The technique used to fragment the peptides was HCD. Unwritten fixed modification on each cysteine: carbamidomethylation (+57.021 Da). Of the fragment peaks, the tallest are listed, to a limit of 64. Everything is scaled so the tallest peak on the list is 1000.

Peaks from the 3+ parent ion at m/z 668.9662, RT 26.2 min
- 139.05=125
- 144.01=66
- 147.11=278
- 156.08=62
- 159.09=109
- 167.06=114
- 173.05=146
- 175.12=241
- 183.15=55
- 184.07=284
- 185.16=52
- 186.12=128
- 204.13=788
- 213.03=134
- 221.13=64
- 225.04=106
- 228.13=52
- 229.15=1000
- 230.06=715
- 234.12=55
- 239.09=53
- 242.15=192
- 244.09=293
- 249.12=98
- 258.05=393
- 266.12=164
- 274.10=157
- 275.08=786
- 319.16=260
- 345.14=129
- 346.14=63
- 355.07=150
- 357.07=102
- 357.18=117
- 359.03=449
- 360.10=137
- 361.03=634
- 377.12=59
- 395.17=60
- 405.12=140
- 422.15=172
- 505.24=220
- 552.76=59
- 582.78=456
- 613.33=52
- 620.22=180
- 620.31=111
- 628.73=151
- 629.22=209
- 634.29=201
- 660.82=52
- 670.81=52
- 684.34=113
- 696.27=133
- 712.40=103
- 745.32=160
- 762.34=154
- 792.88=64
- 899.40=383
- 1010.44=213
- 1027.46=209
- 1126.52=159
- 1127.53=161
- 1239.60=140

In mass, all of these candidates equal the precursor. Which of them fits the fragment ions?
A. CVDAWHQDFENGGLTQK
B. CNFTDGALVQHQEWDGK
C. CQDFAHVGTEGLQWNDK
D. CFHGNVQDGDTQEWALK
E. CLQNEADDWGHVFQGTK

Option B.

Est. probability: 99%
Fragment ions: {"y1": 147.11, "immonium W": 159.09, "int(DG)": 173.05, "y2-H2O": 186.12, "y2": 204.13, "int(FT-CO)": 221.13, "int(VQ)": 228.13, "int(GAL)": 242.15, "int(DGA)": 244.09, "int(FT)": 249.12, "b2-NH3": 258.05, "int(QH)": 266.12, "int(TDG)": 274.10, "b2": 275.08, "y3": 319.16, "int(TDGA)": 345.14, "int(DGAL)": 357.18, "int(HQE)": 395.17, "b3-NH3": 405.12, "b3": 422.15, "y4": 505.24, "b5-H2O": 620.22, "y10^2": 620.31, "y5": 634.29, "y12^2": 684.34, "y6-NH3": 745.32, "y6": 762.34, "y7": 899.40, "y8-NH3": 1010.44, "y8": 1027.46, "y9": 1126.52, "y9 iso1": 1127.53, "y10": 1239.60}